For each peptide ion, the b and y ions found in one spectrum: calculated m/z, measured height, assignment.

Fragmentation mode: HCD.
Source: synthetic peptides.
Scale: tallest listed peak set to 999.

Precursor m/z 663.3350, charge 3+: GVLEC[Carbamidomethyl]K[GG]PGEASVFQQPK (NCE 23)
147.113	40	y1+
157.097	250	b2+
244.166	170	y2+
270.181	270	b3+
324.179	60	y5++
372.224	50	y3+
373.713	50	y6++
399.224	150	b4+
417.229	70	y7++
452.748	110	y8++
500.283	170	y4+
542.758	80	b9++
559.254	140	b5+
578.277	120	b10++
594.306	450	y11++
621.793	90	b11++
647.351	959	y5+
715.375	270	y12++
746.420	320	y6+
795.391	779	y13++
801.392	250	b6+
833.452	579	y7+
859.912	759	y14++
904.489	290	y8+
916.454	999	y15++
1084.509	90	b9+
1090.553	60	y10+
1187.605	430	y11+

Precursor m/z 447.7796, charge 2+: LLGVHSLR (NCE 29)
175.119	70	y1+
227.175	160	b2+
256.651	220	y4++
284.197	160	b3+
288.203	20	y2+
306.185	40	y5++
334.696	290	y6++
375.235	140	y3+
391.238	390	y7++
512.294	400	y4+
520.324	10	b5+
611.362	70	y5+
668.384	999	y6+
781.468	160	y7+

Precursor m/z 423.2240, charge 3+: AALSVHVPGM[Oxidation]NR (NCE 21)
143.081	170	b2+
256.166	30	b3+
290.166	20	b6++
295.639	80	y5++
339.700	10	b7++
413.703	110	y7++
463.237	70	y8++
506.753	380	y9++
563.295	999	y10++
579.325	30	b6+
590.271	390	y5+
598.814	250	y11++
678.393	10	b7+
689.340	60	y6+
826.399	20	y7+

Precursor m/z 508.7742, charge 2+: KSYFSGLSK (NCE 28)
147.113	208	y1+
216.134	208	b2+
234.145	337	y2+
347.229	52	y3+
379.198	39	b3+
401.211	13	y7++
404.250	91	y4+
491.282	259	y5+
526.266	26	b4+
613.298	13	b5+
638.351	246	y6+
670.320	39	b6+
783.404	117	b7+
801.414	428	y7+
870.436	169	b8+
888.446	999	y8+

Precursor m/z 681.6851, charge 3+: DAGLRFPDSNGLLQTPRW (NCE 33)
187.071	150	b2+
205.097	40	y1+
229.629	40	y3++
244.093	110	b3+
344.182	40	y5++
357.177	30	b4+
361.198	30	y2+
400.724	40	y6++
458.251	430	y3+
480.233	30	b9++
513.278	130	b5+
537.254	50	b10++
559.299	609	y4+
565.765	390	b11++
622.307	30	b12++
660.346	110	b6+
687.357	999	y5+
757.399	40	b7+
800.441	869	y6+
843.939	30	y14++
872.426	150	b8+
900.481	20	y15++
913.525	70	y7+
919.979	20	b17++
928.992	90	y16++
959.458	70	b9+
970.547	90	y8+
1073.501	50	b10+
1084.590	10	y9+
1130.522	370	b11+
1171.622	10	y10+
1243.607	130	b12+
1356.691	20	b13+

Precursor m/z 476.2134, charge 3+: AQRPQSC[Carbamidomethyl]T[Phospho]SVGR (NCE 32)
175.119	120	y1+
178.606	40	b3++
200.103	320	b2+
232.140	480	y2+
291.161	290	b5++
331.209	490	y3+
334.677	280	b6++
356.204	549	b3+
414.693	70	b7++
418.241	999	y4+
453.257	60	b4+
536.218	100	y9++
581.315	619	b5+
614.269	300	y10++
668.347	539	b6+
678.298	50	y11++
828.378	130	b7+
846.318	120	y7+

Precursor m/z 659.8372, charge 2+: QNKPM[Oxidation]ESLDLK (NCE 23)
147.113	150	y1+
243.109	120	b2+
260.197	999	y2+
371.204	40	b3+
375.224	50	y3+
538.786	210	y9++
575.340	60	y5+
948.471	739	y8+
1059.478	430	b9+
1076.566	140	y9+